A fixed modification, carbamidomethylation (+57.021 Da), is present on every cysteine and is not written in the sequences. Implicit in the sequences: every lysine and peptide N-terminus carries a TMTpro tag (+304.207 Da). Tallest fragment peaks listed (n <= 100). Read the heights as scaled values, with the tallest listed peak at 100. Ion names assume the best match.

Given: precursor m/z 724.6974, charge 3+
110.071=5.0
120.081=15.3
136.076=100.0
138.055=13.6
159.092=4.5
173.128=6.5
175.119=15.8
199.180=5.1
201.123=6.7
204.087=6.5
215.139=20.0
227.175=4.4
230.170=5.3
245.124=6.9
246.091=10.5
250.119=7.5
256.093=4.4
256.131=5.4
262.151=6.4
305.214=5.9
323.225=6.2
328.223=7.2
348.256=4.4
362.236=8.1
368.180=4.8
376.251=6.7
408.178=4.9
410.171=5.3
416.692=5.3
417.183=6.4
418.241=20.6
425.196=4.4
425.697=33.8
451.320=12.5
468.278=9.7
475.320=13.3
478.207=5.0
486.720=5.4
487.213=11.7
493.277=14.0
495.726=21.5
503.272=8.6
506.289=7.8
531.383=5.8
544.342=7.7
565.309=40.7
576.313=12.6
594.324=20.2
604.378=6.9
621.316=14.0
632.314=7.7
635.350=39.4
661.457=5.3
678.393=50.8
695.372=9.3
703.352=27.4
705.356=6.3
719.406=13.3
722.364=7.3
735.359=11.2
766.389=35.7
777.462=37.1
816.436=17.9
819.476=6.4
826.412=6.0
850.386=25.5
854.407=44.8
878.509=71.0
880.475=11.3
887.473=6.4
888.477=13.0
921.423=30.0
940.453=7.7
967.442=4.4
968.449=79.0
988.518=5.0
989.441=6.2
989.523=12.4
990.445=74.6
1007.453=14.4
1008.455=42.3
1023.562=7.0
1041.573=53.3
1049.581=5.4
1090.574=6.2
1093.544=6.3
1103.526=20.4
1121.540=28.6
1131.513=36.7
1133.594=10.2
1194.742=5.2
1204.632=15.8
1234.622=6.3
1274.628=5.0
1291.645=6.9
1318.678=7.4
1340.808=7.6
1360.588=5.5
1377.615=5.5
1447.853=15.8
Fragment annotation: 120.081 F immonium | 136.076 Y immonium | 173.128 int. TV-CO | 175.119 y1 | 201.123 int. TV | 245.124 y2-NH3 | 246.091 int. MN | 262.151 y2 | 305.214 whole tag | 362.236 b1 | 418.241 y4 | 493.277 b2 | 565.309 y5 | 576.313 b3-H2O | 594.324 b3 | 678.393 y6 | 705.356 b4-H2O | 777.462 y7 | 826.412 a5 | 854.407 b5 | 878.509 y8 | 940.453 a6 | 968.449 b6 | 1023.562 y9-H2O | 1041.573 y9 | 1131.513 b7 | 1204.632 y10 | 1318.678 y11 | 1377.615 b9-H2O
Peptide: GMTEMNYYTVLFGVSR
P(correct): 99%
Molecular formula: C91[13C]7H151N21[15N]2O28S2; Monoisotopic mass: 2171.0716 Da; Precursor error: -0.6 ppm; Peptide ends: one end was not made by the enzyme; Order not shown by the fragments: E4-M5, G13-V14

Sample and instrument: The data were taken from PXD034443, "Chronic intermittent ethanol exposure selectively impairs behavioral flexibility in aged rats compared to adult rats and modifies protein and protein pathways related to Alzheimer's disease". In terms of species, the sample is from Rattus norvegicus. Experimental condition: material: hippocampus; time: young adult (8 weeks old at start); tmt mix: ethanol gavage and water gavage rats; fraction: 14. Digested with trypsin. Data acquired on Q Exactive HF.